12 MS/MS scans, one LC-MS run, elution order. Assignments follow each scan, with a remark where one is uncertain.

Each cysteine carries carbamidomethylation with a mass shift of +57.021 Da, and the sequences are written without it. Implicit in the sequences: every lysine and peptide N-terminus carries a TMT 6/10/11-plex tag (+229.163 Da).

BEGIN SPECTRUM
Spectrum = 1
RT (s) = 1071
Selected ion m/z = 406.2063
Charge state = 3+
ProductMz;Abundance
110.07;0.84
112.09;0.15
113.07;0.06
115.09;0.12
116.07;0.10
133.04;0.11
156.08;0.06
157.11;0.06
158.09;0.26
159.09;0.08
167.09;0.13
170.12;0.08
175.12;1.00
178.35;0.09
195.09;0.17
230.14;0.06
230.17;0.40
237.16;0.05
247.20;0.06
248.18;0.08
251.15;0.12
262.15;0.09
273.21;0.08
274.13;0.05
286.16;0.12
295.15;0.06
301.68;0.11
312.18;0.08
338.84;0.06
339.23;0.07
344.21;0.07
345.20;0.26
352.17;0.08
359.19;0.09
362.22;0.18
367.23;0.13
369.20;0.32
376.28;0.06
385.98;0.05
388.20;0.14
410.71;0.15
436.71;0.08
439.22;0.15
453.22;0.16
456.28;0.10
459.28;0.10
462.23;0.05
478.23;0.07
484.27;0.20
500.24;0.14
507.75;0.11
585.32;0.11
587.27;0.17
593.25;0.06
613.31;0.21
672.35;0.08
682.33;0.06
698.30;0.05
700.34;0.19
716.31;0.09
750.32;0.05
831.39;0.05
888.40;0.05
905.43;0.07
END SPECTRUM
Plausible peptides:
1. DRESMGHR (confidence 0.99)
Theoretical neutral mass: 1215.5981 Da
Cleavages seen: 7 of 7
Order taken from the database: none
Peak assignments: 175.12 y(1), 312.18 y(2), 369.20 y(3), 500.24 y(4), 587.27 y(5), 716.31 y(6), 436.71 y(7)++, 345.20 b(1), 251.15 b(2)++, 359.19 b(4)++, 905.43 b(6), 453.22 b(6)++, 157.11 y(1)-H2O, 158.09 y(1)-NH3, 295.15 y(2)-NH3, 352.17 y(3)-NH3, 698.30 y(6)-H2O, 484.27 b(2)-NH3, 613.31 b(3)-NH3, 700.34 b(4)-NH3, 831.39 b(5)-NH3, 888.40 b(6)-NH3, 167.09 int. GH-CO, 195.09 int. GH, 110.07 immonium H, 112.09 immonium R-NH3, 230.17 tag ion

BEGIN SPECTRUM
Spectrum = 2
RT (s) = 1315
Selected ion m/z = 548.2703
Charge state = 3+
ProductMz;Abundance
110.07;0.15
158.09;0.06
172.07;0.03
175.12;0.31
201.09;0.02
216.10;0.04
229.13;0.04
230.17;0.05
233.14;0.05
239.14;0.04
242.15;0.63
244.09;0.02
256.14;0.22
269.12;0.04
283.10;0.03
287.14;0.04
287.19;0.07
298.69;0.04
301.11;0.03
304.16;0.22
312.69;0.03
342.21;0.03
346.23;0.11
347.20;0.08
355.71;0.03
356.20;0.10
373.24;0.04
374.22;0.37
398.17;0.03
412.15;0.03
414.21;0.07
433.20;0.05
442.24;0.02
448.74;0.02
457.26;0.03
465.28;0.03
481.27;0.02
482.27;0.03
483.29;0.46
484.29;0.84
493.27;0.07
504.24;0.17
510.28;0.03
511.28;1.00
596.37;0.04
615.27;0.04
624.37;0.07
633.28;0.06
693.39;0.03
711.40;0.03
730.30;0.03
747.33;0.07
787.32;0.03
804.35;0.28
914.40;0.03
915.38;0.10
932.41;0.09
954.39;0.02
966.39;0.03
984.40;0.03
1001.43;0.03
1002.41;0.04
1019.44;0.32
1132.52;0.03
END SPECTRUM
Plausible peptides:
1. GSHISQGNEAEER (confidence 0.99)
Theoretical neutral mass: 1641.7910 Da
Cleavages seen: 12 of 12
Order taken from the database: none
Peak assignments: 175.12 y(1), 304.16 y(2), 433.20 y(3), 504.24 y(4), 633.28 y(5), 747.33 y(6), 804.35 y(7), 932.41 y(8), 1019.44 y(9), 1132.52 y(10), 287.19 b(1), 374.22 b(2), 511.28 b(3), 256.14 b(3)++, 624.37 b(4), 312.69 b(4)++, 711.40 b(5), 356.20 b(5)++, 448.74 b(7)++, 158.09 y(1)-NH3, 287.14 y(2)-NH3, 615.27 y(5)-H2O, 730.30 y(6)-NH3, 787.32 y(7)-NH3, 914.40 y(8)-H2O, 915.38 y(8)-NH3, 1001.43 y(9)-H2O, 1002.41 y(9)-NH3, 493.27 b(3)-H2O, 693.39 b(5)-H2O, 347.20 b(5)-H2O++, 346.23 a(2), 483.29 a(3), 596.37 a(4), 172.07 int. GN, 201.09 int. EA, 216.10 int. SQ, 244.09 int. NE, 283.10 int. GNE-H2O, 301.11 int. GNE, 110.07 immonium H, 230.17 tag ion

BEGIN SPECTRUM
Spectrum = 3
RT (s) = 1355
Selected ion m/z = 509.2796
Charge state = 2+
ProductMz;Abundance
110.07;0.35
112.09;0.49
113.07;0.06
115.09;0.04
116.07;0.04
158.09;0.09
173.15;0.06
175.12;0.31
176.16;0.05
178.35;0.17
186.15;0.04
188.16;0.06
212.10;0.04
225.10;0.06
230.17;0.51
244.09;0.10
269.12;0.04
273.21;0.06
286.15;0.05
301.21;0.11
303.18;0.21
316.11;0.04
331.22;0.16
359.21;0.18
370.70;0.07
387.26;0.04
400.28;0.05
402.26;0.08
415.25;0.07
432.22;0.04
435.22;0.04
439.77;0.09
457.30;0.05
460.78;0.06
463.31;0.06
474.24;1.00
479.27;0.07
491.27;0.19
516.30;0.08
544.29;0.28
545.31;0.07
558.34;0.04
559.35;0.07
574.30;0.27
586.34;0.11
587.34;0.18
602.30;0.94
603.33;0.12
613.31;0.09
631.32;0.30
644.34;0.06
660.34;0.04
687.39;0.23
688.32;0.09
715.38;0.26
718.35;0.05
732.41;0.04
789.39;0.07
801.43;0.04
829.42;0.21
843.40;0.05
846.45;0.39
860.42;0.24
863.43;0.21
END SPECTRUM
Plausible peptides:
1. AVGEEQR (confidence 0.90)
Theoretical neutral mass: 1016.5454 Da
Cleavages seen: 6 of 6
Order taken from the database: none
Peak assignments: 175.12 y(1), 303.18 y(2), 432.22 y(3), 301.21 b(1), 400.28 b(2), 457.30 b(3), 586.34 b(4), 715.38 b(5), 158.09 y(1)-NH3, 286.15 y(2)-NH3, 273.21 a(1), 558.34 a(4), 687.39 a(5), 112.09 immonium R-NH3, 230.17 tag ion

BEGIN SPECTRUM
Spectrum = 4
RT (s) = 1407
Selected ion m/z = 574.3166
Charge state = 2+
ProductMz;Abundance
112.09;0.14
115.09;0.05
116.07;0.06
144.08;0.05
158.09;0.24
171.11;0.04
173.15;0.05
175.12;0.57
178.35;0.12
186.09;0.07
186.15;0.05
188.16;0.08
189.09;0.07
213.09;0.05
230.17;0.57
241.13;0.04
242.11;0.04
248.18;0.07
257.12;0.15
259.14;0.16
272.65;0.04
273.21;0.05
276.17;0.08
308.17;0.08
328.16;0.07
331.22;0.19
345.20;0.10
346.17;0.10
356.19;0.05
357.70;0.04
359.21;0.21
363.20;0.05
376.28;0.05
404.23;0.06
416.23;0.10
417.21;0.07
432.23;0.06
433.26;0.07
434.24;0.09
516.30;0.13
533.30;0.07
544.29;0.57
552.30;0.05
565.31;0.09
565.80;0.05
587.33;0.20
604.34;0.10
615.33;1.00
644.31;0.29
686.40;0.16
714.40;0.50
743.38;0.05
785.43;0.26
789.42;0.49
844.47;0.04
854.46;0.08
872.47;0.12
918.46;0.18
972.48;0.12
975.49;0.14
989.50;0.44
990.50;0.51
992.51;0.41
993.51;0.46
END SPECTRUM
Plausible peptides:
1. EGQAVASTR (confidence 0.99)
Theoretical neutral mass: 1146.6196 Da
Cleavages seen: 8 of 8
Order taken from the database: none
Peak assignments: 175.12 y(1), 276.17 y(2), 363.20 y(3), 434.24 y(4), 533.30 y(5), 604.34 y(6), 789.42 y(8), 359.21 b(1), 416.23 b(2), 544.29 b(3), 615.33 b(4), 714.40 b(5), 785.43 b(6), 872.47 b(7), 158.09 y(1)-NH3, 259.14 y(2)-NH3, 346.17 y(3)-NH3, 417.21 y(4)-NH3, 854.46 b(7)-H2O, 331.22 a(1), 516.30 a(3), 587.33 a(4), 686.40 a(5), 844.47 a(7), 565.31 p-H2O++, 565.80 p-NH3++, 171.11 int. AV, 186.09 int. GQ, 189.09 int. ST, 257.12 int. GQA, 356.19 int. GQAV, 112.09 immonium R-NH3, 230.17 tag ion

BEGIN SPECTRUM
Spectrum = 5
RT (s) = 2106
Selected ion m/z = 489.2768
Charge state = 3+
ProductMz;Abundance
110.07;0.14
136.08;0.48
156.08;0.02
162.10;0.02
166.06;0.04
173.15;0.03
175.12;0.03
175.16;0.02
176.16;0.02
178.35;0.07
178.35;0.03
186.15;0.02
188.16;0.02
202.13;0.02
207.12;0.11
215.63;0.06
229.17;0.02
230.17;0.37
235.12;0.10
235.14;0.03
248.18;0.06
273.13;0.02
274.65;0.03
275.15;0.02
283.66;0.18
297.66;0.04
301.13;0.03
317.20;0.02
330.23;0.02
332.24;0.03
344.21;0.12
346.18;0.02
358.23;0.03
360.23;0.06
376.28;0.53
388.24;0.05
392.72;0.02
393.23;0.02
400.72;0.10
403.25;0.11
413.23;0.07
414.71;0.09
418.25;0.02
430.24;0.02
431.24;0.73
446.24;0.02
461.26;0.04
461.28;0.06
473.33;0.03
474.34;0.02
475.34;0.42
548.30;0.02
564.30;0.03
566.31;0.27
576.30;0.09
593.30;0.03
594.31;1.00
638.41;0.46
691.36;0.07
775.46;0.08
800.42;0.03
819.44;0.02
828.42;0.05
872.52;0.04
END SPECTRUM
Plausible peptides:
1. NSYPHYVK (confidence 0.99)
Theoretical neutral mass: 1464.8131 Da
Cleavages seen: 7 of 7
Order taken from the database: none
Peak assignments: 376.28 y(1), 475.34 y(2), 638.41 y(3), 775.46 y(4), 388.24 y(4)++, 872.52 y(5), 344.21 b(1), 431.24 b(2), 594.31 b(3), 691.36 b(4), 828.42 b(5), 414.71 b(5)++, 413.23 b(2)-H2O, 576.30 b(3)-H2O, 403.25 a(2), 566.31 a(3), 800.42 a(5), 207.12 int. PH-CO, 235.12 int. PH, 273.13 int. HY-CO, 301.13 int. HY, 110.07 immonium H, 136.08 immonium Y, 230.17 tag ion

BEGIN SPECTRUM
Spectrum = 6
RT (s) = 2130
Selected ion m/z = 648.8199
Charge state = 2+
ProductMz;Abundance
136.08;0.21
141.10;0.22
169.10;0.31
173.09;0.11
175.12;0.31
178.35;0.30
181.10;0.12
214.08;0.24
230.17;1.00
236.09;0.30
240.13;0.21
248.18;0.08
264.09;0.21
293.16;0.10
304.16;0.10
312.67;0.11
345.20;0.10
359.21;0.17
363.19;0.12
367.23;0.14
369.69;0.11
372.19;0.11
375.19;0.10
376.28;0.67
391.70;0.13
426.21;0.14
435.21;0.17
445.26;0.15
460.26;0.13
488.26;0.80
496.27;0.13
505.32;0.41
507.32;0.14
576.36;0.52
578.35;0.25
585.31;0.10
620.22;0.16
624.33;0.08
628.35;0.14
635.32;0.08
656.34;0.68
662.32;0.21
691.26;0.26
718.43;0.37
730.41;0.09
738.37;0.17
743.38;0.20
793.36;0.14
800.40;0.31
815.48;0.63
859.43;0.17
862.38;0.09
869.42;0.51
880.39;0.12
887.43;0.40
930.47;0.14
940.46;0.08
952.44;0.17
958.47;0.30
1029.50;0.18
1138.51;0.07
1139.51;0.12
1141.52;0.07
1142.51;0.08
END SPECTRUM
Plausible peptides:
1. DSTEMSLER (confidence 0.90)
Theoretical neutral mass: 1295.6230 Da
Cleavages seen: 6 of 8
Order taken from the database: S2-E4
Peak assignments: 175.12 y(1), 304.16 y(2), 635.32 y(5), 952.44 y(8), 345.20 b(1), 662.32 b(4), 793.36 b(5), 880.39 b(6), 862.38 b(6)-H2O, 230.17 tag ion

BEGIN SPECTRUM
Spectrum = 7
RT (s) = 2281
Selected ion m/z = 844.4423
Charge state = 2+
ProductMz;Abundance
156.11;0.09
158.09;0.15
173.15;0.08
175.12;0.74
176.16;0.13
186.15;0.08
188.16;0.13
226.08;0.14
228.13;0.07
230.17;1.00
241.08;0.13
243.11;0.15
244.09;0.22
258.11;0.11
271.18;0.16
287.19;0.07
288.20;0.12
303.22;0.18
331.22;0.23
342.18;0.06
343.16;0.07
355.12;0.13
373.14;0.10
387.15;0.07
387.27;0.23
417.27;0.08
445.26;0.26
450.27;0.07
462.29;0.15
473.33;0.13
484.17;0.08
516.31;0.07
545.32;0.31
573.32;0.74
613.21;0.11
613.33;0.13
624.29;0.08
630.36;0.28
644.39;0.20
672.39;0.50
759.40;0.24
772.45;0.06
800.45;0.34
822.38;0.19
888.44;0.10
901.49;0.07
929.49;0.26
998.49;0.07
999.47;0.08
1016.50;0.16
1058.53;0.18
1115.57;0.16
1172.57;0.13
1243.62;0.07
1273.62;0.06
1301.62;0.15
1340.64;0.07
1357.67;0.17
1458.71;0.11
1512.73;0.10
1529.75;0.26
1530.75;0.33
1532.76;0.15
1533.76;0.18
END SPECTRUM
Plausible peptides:
1. TNQVQEENEVLR (confidence 0.99)
Theoretical neutral mass: 1686.8740 Da
Cleavages seen: 11 of 11
Order taken from the database: none
Peak assignments: 175.12 y(1), 288.20 y(2), 387.27 y(3), 516.31 y(4), 630.36 y(5), 759.40 y(6), 888.44 y(7), 1016.50 y(8), 1115.57 y(9), 1243.62 y(10), 1357.67 y(11), 331.22 b(1), 445.26 b(2), 573.32 b(3), 672.39 b(4), 800.45 b(5), 929.49 b(6), 1058.53 b(7), 1172.57 b(8), 1301.62 b(9), 158.09 y(1)-NH3, 271.18 y(2)-NH3, 613.33 y(5)-NH3, 998.49 y(8)-H2O, 999.47 y(8)-NH3, 1340.64 y(11)-NH3, 303.22 a(1), 417.27 a(2), 545.32 a(3), 644.39 a(4), 772.45 a(5), 901.49 a(6), 1273.62 a(9), 226.08 int. EN-H2O, 228.13 int. QV, 243.11 int. NQ, 244.09 int. EN, 258.11 int. QE, 342.18 int. NQV, 343.16 int. NEV, 355.12 int. EEN-H2O, 373.14 int. EEN, 387.15 int. QEE, 230.17 tag ion

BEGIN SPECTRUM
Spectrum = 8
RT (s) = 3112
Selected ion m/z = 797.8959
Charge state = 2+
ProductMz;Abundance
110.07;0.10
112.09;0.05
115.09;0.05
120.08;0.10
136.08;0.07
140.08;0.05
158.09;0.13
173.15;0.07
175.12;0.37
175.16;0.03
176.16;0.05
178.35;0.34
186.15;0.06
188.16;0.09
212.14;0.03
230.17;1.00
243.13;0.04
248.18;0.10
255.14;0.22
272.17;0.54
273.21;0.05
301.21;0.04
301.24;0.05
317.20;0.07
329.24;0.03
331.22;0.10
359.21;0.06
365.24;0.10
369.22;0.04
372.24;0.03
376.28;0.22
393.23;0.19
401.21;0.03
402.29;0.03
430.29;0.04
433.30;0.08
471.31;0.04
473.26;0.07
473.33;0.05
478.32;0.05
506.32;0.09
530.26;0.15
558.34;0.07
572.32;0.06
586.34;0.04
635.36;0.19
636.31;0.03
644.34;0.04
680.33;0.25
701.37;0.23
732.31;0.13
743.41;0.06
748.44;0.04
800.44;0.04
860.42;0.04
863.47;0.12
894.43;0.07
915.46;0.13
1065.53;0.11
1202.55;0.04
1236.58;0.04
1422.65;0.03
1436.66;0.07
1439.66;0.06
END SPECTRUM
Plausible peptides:
1. YIEIDSDEEPR (confidence 0.99)
Theoretical neutral mass: 1593.7725 Da
Cleavages seen: 9 of 10
Order taken from the database: S6-D7
Peak assignments: 175.12 y(1), 272.17 y(2), 401.21 y(3), 530.26 y(4), 732.31 y(6), 1202.55 y(10), 393.23 b(1), 506.32 b(2), 635.36 b(3), 748.44 b(4), 863.47 b(5), 1065.53 b(7), 158.09 y(1)-NH3, 255.14 y(2)-NH3, 365.24 a(1), 478.32 a(2), 112.09 immonium R-NH3, 136.08 immonium Y, 230.17 tag ion

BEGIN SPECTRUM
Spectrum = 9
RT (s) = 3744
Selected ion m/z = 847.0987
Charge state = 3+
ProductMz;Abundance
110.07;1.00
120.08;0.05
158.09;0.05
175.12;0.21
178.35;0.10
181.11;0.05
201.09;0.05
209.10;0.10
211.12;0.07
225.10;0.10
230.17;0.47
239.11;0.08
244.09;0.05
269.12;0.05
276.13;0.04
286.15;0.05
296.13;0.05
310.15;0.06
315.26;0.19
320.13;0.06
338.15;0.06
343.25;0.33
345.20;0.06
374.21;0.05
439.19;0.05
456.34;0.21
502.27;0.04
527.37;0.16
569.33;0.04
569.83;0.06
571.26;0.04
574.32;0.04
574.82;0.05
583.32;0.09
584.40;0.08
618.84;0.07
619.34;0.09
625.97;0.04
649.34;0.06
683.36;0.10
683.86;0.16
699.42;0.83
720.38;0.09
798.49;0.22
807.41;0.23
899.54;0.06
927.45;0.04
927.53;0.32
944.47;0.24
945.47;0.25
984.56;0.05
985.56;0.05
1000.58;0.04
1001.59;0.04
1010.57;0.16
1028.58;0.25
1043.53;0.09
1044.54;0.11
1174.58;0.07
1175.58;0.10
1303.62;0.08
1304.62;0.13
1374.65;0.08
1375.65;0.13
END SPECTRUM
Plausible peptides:
1. ILAGDVETHAEMVHSAFQAQR (confidence 0.99)
Theoretical neutral mass: 2538.2852 Da
Cleavages seen: 19 of 20
Order taken from the database: A19-Q20
Peak assignments: 175.12 y(1), 374.21 y(3), 502.27 y(4), 649.34 y(5), 720.38 y(6), 807.41 y(7), 944.47 y(8), 1043.53 y(9), 1174.58 y(10), 1303.62 y(11), 1374.65 y(12), 343.25 b(1), 456.34 b(2), 527.37 b(3), 584.40 b(4), 699.42 b(5), 798.49 b(6), 927.53 b(7), 1028.58 b(8), 583.32 b(9)++, 618.84 b(10)++, 683.36 b(11)++, 158.09 y(1)-NH3, 286.15 y(2)-NH3, 927.45 y(8)-NH3, 1010.57 b(8)-H2O, 574.32 b(9)-H2O++, 315.26 a(1), 899.54 a(7), 1000.58 a(8), 181.11 int. HA-CO, 201.09 int. AE, 209.10 int. HA, 211.12 int. TH-CO, 225.10 int. HS, 239.11 int. TH, 244.09 int. AGD, 276.13 int. FQ, 296.13 int. HSA, 310.15 int. THA, 320.13 int. HAE-H2O, 338.15 int. HAE, 439.19 int. ETHA, 110.07 immonium H, 120.08 immonium F, 230.17 tag ion, 574.82 b(9)-H2O++ iso1, 619.34 b(10)++ iso1, 683.86 b(11)++ iso1, 945.47 y(8) iso1, 1001.59 a(8) iso1, 1044.54 y(9) iso1, 1375.65 y(12) iso1

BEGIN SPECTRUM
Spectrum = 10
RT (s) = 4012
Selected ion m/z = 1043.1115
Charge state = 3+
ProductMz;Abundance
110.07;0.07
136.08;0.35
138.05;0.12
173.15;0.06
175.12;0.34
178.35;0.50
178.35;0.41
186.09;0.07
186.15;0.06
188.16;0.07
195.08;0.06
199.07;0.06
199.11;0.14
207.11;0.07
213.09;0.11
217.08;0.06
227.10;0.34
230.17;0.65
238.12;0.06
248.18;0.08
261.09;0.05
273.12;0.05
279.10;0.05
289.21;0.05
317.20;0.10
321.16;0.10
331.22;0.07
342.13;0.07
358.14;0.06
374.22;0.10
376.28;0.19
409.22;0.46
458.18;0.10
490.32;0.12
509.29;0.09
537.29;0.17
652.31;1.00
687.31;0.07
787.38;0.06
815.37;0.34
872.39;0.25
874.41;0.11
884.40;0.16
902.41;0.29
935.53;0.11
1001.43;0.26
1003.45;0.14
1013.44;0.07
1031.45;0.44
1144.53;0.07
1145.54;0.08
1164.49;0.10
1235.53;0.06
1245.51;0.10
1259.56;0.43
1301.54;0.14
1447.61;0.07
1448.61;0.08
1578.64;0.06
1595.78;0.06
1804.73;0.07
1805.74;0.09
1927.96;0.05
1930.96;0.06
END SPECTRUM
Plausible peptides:
1. SGYDYSELDPEMEM[+15.9949]AYEGQYDAYR (confidence 0.60)
2. SGYDYSELDPEM[+15.9949]EMAYEGQYDAYR (confidence 0.30)
Peak assignments (top candidate): 175.12 y(1), 409.22 y(3), 687.31 y(5), 872.39 y(7), 1001.43 y(8), 1164.49 y(9), 1235.53 y(10), 317.20 b(1), 374.22 b(2), 537.29 b(3), 652.31 b(4), 815.37 b(5), 902.41 b(6), 1031.45 b(7), 1144.53 b(8), 1259.56 b(9), 321.16 y(2)-NH3, 1447.61 y(12)-CH4SO, 1578.64 y(13)-CH4SO, 884.40 b(6)-H2O, 1013.44 b(7)-H2O, 289.21 a(1), 509.29 a(3), 787.38 a(5), 874.41 a(6), 1003.45 a(7), 186.09 int. GQ, 199.07 int. SE-H2O, 199.11 int. PE-CO, 213.09 int. DP, 217.08 int. SE, 227.10 int. PE, 261.09 int. EM, 279.10 int. YD, 342.13 int. DPE, 358.14 int. PEM, 136.08 immonium Y, 230.17 tag ion, 1145.54 b(8) iso1, 1448.61 y(12)-CH4SO iso1

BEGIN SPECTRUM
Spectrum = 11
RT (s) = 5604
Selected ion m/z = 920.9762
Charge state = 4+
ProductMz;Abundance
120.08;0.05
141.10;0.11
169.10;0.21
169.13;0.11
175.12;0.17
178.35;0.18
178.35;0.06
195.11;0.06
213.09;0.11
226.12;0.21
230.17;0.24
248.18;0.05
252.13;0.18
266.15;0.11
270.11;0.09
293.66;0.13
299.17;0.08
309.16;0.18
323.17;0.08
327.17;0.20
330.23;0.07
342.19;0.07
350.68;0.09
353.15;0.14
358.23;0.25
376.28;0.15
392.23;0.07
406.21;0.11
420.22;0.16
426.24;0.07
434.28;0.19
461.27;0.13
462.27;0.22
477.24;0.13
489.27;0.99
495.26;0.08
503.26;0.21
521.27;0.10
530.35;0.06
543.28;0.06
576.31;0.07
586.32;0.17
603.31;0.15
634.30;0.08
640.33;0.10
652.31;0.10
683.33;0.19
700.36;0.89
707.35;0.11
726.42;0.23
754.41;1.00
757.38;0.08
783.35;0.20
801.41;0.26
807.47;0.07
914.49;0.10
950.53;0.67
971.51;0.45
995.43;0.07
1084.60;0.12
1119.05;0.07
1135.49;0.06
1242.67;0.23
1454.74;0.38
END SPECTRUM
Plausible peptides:
1. GAMPPAPVPAGTPAPPGPATMMPDGTLGLTPPTTER (confidence 0.90)
Theoretical neutral mass: 3679.8615 Da
Cleavages seen: 15 of 35
Order taken from the database: G1-A2, P5-A6, P7-V8, P9-A14, P15-M22, P23-D24, G25-T26, P32-E35
Peak assignments: 175.12 y(1), 603.31 y(5), 700.36 y(6), 350.68 y(6)++, 801.41 y(7), 914.49 y(8), 971.51 y(9), 1084.60 y(10), 1242.67 y(12), 1454.74 y(14), 1119.05 y(22)++, 358.23 b(2), 489.27 b(3), 586.32 b(4), 754.41 b(6), 950.53 b(8), 683.33 y(6)-NH3, 330.23 a(2), 461.27 a(3), 726.42 a(6), 141.10 int. PA-CO, 169.10 int. PA, 195.11 int. PP, 213.09 int. PD, 226.12 int. PAG, 252.13 int. PPG, 266.15 int. PPA, 270.11 int. PDG, 323.17 int. APPG, 327.17 int. PAGT, 420.22 int. PAPPG, 462.27 int. PPAPV, 495.26 int. PAGTPA, 521.27 int. PPGPAT, 230.17 tag ion

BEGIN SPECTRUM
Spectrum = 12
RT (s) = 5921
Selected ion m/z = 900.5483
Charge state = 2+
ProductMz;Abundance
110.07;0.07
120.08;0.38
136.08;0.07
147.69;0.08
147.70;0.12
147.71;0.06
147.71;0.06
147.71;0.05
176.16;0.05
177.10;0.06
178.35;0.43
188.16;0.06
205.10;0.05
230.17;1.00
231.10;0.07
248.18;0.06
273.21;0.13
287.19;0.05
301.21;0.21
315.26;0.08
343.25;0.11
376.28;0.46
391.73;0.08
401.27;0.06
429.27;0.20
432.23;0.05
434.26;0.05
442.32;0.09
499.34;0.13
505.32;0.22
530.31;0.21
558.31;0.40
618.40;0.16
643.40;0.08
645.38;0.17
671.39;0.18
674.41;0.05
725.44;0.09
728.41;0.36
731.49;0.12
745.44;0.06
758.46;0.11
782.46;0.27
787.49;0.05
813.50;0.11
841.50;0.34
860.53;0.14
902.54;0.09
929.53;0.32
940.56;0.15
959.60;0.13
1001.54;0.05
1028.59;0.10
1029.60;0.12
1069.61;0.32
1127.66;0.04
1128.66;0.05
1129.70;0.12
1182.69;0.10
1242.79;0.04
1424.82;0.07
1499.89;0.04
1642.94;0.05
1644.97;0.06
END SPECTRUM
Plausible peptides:
1. AQELGLVELLEK (confidence 0.99)
Theoretical neutral mass: 1799.0810 Da
Cleavages seen: 11 of 11
Order taken from the database: none
Peak assignments: 376.28 y(1), 505.32 y(2), 618.40 y(3), 731.49 y(4), 860.53 y(5), 959.60 y(6), 1129.70 y(8), 1242.79 y(9), 1499.89 y(11), 301.21 b(1), 429.27 b(2), 558.31 b(3), 671.39 b(4), 728.41 b(5), 841.50 b(6), 940.56 b(7), 1069.61 b(8), 1182.69 b(9), 1424.82 b(11), 273.21 a(1), 401.27 a(2), 530.31 a(3), 643.40 a(4), 813.50 a(6), 230.17 tag ion

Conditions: Species in the dataset: Homo sapiens and Mus musculus. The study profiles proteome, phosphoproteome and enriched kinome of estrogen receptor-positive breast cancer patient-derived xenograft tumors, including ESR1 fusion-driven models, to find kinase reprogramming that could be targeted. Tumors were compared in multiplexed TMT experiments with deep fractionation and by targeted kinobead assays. Cryo-pulverized tumors lysed in 8M urea, LysC/trypsin digested, TMT11 labelled, high-pH RP fractionated (96 to 25 fractions); Fe-NTA phosphopeptide enrichment; Easy-nLC 1200 with Orbitrap Fusion Lumos, HCD. The sample: material: patient-derived xenograft tumor; clinical group: ER-positive breast cancer; fraction: 05. Protein digestion was performed with trypsin. Fragmentation type: HCD.